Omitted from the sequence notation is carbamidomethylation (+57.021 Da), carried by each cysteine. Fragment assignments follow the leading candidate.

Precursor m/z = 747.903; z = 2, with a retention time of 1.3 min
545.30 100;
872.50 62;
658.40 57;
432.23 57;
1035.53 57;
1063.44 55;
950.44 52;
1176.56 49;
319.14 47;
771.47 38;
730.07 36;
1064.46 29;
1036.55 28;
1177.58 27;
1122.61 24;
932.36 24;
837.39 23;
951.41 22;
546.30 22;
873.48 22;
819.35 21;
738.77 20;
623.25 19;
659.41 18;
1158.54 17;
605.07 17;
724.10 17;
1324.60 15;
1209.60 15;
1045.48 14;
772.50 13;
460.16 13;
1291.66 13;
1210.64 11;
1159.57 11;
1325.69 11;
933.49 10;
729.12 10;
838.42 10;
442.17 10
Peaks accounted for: 545.30 y_5+, 872.50 y_8+, 658.40 y_6+, 432.23 y_4+, 1035.53 y_9+, 1063.44 b_10+, 950.44 b_9+, 1176.56 b_11+, 319.14 y_3+, 771.47 y_7+, 1064.46 b_10+ isotope, 1036.55 y_9+ isotope, 1177.58 b_11+ isotope, 1122.61 y_10+, 932.36 b_9-H2O+, 837.39 b_8+, 951.41 b_9+ isotope, 546.30 y_5+ isotope, 873.48 y_8+ isotope, 819.35 b_8-H2O+, 738.77 precursor-H2O++, 623.25 b_6+, 659.41 y_6+ isotope, 1158.54 b_11-H2O+, 1324.60 y_12+, 1209.60 y_11+, 1045.48 b_10-H2O+, 772.50 y_7+ isotope, 460.16 b_5+, 1291.66 b_12+, 1210.64 y_11+ isotope, 1159.57 b_11-H2O+ isotope, 1325.69 y_12+ isotope, 933.49 b_9-H2O+ isotope, 838.42 b_8+ isotope, 442.17 b_5-H2O+
First choice: GLDSSYTLILIDGK, confident
Modifications: none | Formula: C67H111N15O23 | Calculated mass: 1493.7977 Da | Explained intensity: 93% | Bonds covered: 11 of 13 | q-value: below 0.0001 | Observed mass: 1493.791 Da

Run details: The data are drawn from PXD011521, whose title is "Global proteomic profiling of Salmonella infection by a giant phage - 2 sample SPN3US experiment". Proteins were proteolysed with trypsin. Instrument used: LTQ Orbitrap Velos. The fragment scans are low resolution (about ±0.5 m/z).